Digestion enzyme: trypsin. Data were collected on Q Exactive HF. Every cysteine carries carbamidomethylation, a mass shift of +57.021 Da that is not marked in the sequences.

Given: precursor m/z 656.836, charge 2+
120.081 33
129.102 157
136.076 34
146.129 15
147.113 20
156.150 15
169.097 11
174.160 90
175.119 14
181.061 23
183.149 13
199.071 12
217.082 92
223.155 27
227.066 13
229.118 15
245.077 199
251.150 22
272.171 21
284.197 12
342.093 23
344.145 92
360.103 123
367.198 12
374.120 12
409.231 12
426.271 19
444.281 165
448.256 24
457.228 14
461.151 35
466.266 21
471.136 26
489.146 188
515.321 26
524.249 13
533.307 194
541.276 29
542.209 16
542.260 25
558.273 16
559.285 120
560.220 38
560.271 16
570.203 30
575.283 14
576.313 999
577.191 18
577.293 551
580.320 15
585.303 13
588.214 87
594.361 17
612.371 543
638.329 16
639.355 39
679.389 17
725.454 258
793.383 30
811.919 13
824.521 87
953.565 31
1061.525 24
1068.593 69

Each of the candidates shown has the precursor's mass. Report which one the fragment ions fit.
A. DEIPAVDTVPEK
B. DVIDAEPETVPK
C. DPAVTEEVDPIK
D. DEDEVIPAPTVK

D - DEDEVIPAPTVK.

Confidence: high, 99%
Peak annotations: 129.102 -> y1-18, 147.113 -> y1, 169.097 -> PA internal, 217.082 -> a2, 227.066 -> b2-18, 229.118 -> EV internal, 245.077 -> b2, 342.093 -> b3-18, 344.145 -> DEV internal, 360.103 -> b3, 367.198 -> PAPT internal, 374.120 -> EDE internal, 426.271 -> y4-18, 444.281 -> y4, 457.228 -> DEVI internal, 461.151 -> a4, 466.266 -> PAPTV internal, 471.136 -> b4-18, 489.146 -> b4, 515.321 -> y5, 560.220 -> a5, 570.203 -> b5-18, 588.214 -> b5, 594.361 -> y6-18, 612.371 -> y6, 725.454 -> y7, 824.521 -> y8, 953.565 -> y9, 1068.593 -> y10